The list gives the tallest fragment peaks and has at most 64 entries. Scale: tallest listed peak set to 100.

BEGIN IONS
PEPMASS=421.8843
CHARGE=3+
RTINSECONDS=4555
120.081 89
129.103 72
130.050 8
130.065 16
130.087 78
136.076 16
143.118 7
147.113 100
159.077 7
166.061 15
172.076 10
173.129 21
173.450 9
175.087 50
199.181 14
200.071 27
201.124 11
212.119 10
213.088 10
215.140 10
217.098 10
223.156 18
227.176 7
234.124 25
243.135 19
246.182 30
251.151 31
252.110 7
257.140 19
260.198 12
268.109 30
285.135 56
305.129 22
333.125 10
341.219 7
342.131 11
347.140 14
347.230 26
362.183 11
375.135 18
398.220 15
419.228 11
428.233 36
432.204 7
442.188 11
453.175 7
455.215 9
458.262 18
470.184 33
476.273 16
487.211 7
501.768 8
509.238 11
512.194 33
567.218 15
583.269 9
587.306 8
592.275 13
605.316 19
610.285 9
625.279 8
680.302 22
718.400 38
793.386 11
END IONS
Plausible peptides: {"NFFHLEETVK": 0.99}
Chemical formula: C59H86N14O17
Monoisotopic mass: 1262.6295 Da
Precursor mass error: +1.2 ppm
Matched intensity: 45%
Bonds covered: 8 of 9
Observed mass: 1262.631 Da
Peak identities: F immonium = 120.08 | y1-H2O = 129.10 | y1-NH3 = 130.09 | y1 = 147.11 | a2 = 234.12 | y2 = 246.18 | y3 = 347.23 | int FHL = 398.22 | y7-H2O++ = 419.23 | y7++ = 428.23 | int FFH = 432.20 | y4-H2O = 458.26 | y4 = 476.27 | y8++ = 501.77 | int HLEE = 509.24 | y5-H2O = 587.31 | y5 = 605.32 | y6 = 718.40

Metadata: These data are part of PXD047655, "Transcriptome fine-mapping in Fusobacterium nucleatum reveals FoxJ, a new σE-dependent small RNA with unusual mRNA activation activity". Organism: Fusobacterium nucleatum subsp. nucleatum ATCC 23726. The sample: strain: ATCC 23726; material: cells; genome: NZ_CP028109.1. The peptides result from digestion with trypsin. The mass spectrometer used was Orbitrap Fusion, with HCD as the fragmentation method.